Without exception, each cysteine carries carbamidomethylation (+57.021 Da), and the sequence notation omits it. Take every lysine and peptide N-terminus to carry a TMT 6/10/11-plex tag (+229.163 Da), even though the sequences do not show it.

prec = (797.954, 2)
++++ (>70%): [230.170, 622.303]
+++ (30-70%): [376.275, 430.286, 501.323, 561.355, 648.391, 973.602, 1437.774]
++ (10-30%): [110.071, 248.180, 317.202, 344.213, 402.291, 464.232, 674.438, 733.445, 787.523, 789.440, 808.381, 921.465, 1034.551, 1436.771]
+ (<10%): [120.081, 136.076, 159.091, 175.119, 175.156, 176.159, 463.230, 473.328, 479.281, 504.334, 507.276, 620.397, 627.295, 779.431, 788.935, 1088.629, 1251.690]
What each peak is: 376.275 -> y1; 504.334 -> y2; 561.355 -> y3; 674.438 -> y4; 787.523 -> y5; 973.602 -> y6; 1088.629 -> y7; 1251.690 -> y8; 344.213 -> b1; 507.276 -> b2; 622.303 -> b3; 808.381 -> b4; 921.465 -> b5; 1034.551 -> b6; 479.281 -> a2; 789.440 -> precursor-NH3++; 136.076 -> imm(Y); 159.091 -> imm(W); 230.170 -> intact tag
Candidate peptides:
* NYDWLIGQK (near certain)
PTMs: only the fixed ones
Formula: C69[13C]8H117N15[15N]2O19
Calculated mass: 1593.8921 Da
Matched intensity: 60%
Cleavages seen: 8 of 8
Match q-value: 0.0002
Protein's organism: Oceanidesulfovibrio marinus
Order taken from the database: none

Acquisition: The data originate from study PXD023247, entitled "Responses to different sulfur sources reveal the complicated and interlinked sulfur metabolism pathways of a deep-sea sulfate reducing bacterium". Sample from Oceanidesulfovibrio marinus. Conditions of this sample: run type: fraction series; strain: CS1; material: cells. Enzyme: trypsin. For these measurements the instrument was Q Exactive Plus and fragmentation was done by HCD.